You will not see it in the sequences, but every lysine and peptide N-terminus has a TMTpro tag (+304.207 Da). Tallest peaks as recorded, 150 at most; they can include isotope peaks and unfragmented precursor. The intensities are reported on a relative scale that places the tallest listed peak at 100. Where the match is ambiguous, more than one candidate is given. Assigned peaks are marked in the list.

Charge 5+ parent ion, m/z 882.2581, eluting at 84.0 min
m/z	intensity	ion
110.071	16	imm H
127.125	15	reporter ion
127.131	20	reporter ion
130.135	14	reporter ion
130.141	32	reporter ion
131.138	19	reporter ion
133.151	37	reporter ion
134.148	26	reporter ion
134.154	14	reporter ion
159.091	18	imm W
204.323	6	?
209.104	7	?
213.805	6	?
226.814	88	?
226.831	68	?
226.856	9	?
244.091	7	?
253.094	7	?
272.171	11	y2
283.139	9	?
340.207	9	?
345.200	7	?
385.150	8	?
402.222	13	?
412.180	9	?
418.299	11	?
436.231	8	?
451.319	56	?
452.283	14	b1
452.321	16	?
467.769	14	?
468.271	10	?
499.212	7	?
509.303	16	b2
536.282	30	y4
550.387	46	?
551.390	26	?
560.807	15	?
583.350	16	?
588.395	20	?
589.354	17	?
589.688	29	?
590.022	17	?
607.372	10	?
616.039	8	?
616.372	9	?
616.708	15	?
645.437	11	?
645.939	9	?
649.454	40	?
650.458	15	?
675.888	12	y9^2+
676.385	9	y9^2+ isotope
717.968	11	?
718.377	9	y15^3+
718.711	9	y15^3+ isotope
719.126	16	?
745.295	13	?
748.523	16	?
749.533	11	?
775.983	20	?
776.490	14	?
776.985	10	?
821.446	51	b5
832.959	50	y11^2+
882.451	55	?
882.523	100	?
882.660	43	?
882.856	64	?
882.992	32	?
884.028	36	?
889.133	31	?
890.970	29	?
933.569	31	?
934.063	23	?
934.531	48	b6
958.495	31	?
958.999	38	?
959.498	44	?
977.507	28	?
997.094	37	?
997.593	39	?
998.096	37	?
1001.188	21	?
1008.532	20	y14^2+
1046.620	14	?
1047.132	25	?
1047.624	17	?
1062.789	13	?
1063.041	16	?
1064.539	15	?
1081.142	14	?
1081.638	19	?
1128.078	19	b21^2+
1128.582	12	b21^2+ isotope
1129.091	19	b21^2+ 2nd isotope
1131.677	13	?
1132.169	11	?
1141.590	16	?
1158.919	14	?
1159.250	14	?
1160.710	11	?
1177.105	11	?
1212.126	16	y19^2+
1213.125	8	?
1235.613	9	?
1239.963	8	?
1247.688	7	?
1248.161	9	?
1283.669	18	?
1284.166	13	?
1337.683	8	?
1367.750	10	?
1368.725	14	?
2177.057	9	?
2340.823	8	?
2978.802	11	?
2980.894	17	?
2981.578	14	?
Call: FGPTNIWDTAAGHAVAAAAGAHVHDWQGKPLDYTPR, 90%
Modifications: only the fixed ones | Molecular formula: C188[13C]14H298N52[15N]4O55 | Monoisotopic mass: 4406.2594 Da | Error: -1.2 ppm | Matched intensity: 23% | Bond coverage: 11 of 35 | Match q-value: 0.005 | Neutral mass: 4406.254 Da

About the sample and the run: The proteins underwent trypsin digestion. Instrument: Orbitrap Fusion Lumos.